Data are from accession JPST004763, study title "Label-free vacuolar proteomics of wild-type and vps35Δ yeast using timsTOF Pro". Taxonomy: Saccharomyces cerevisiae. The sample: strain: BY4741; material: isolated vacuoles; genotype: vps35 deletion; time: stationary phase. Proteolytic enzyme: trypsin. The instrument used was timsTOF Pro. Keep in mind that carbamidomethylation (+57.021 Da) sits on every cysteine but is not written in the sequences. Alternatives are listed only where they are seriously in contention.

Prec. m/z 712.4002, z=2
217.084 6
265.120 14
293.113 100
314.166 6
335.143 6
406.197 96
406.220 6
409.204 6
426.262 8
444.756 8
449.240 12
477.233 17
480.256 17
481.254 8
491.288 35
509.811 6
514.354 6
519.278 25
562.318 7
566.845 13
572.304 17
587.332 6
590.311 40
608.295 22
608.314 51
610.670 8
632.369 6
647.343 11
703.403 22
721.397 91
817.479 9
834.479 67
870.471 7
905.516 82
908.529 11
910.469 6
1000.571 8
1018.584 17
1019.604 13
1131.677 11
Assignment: YELIALLQTFGR
Assignment confidence: 0.99
Molecular formula: C67H106N16O18 | Share of listed intensity explained: 78% | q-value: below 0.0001 | Protein: Endoplasmic oxidoreductin-1 (ERO1, Q03103) | Protein positions: 394-405 | Protein's organism: Saccharomyces cerevisiae | Measured neutral mass: 1422.786 Da | Order not fixed by the main ion series: Y1-E2, T9-R12
Interpreted peaks: 293.113 = b2, 406.197 = b3, 721.397 = y6, 905.516 = y8, 834.479 = y7, 608.314 = y5, 590.311 = b5, 491.288 = a4, 519.278 = b4, 703.403 = b6, 572.304 = b5-H2O, 480.256 = y4, 1018.584 = y9, 265.120 = a2, 1131.677 = y10, 444.756 = y8-NH3^2, 562.318 = a5, 509.811 = y9^2